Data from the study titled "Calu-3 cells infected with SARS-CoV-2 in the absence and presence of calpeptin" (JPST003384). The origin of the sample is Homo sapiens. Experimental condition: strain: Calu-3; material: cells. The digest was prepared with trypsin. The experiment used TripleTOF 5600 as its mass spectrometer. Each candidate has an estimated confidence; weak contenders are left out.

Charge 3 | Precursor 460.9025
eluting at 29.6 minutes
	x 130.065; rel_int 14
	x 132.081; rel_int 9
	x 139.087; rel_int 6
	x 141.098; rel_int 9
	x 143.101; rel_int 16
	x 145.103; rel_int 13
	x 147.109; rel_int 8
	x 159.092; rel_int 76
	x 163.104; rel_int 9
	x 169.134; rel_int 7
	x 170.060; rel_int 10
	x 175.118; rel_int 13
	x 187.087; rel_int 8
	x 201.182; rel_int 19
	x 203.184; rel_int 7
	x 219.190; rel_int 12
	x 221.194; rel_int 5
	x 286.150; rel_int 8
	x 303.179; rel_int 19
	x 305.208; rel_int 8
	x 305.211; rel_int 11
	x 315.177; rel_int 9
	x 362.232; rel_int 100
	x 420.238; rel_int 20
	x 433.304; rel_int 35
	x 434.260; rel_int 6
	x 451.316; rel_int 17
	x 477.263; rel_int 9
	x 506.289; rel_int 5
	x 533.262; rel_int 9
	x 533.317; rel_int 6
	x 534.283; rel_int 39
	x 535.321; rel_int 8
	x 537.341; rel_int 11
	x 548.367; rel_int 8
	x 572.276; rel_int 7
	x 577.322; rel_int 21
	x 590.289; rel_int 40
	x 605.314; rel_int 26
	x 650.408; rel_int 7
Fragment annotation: 159.092 W immonium, 590.289 y5, 534.283 b3, 605.314 b4, 577.322 a4, 420.238 b1, 303.179 y2, 175.118 y1, 305.211 cleaved tag, 477.263 b2, 533.262 y4, 286.150 y2-NH3, 572.276 y5-H2O, 506.289 a3
What it could be: {"(itraq8)-DGGAWGTEQR": "90%"}
PTMs: an iTRAQ 8-plex tag on the N-terminus | Molecular formula: C51[13C]7H89N18[15N]O20 | Error: +8.7 ppm | Bond coverage: 8 of 9 | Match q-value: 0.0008 | From protein: Galectin-1 (LGALS1, P09382) | Location: 65-74 | Precursor neutral mass: 1379.686 Da